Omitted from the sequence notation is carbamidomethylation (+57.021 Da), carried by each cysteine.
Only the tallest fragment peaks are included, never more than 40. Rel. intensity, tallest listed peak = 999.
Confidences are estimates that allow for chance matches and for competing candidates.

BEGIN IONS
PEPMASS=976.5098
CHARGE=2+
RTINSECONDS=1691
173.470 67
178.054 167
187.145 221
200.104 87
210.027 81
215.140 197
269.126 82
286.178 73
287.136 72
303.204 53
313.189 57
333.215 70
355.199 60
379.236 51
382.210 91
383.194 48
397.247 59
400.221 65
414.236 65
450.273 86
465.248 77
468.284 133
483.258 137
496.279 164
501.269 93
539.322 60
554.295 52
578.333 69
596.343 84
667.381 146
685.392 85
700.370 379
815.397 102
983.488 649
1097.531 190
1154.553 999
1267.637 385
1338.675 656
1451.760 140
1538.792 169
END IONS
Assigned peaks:
ion	m/z
y3 +SVK	333.215
y4 +Y	496.279
y6 +GF	700.370
y7 +D	815.397
y9 +PA	983.488
y10 +N	1097.531
y11 +G	1154.553
y12 +I	1267.637
y13 +A	1338.675
y14 +I	1451.760
y15 +S	1538.792
b2 +TI	215.140
b3 +A	286.178
b4 +Q	414.236
b5 +S	501.269
b7 +IA	685.392
b5-H2O	483.258
b6-H2O	596.343
b7-H2O	667.381
a2	187.145
int(AQ)	200.104
int(GNP)	269.126
int(AQS)	287.136
int(IAQ)	313.189
int(IGNP)	382.210
int(IAQS)	400.221
Possible sequences: {"TIAQSIAIGNPADGFYSVK": "99%"}
Mods: none
Matched intensity: 84%
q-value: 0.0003
Source protein: Threonine synthase (thrC, Q1PUL7)
Position in protein: 302-320
Species: Kuenenia stuttgartiensis
Neutral mass: 1951.005 Da
Termini: one end was not made by the enzyme

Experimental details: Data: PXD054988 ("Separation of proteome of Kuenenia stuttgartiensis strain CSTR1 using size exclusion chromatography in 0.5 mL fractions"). Sample origin: Candidatus Kuenenia stuttgartensis. Sample details: run type: fraction series; strain: CSTR1; material: cell extract; extract: size exclusion fraction F17 (0.5 mL); fraction: F17. Protease for the digest: trypsin. Run on Orbitrap Fusion, fragmented with HCD.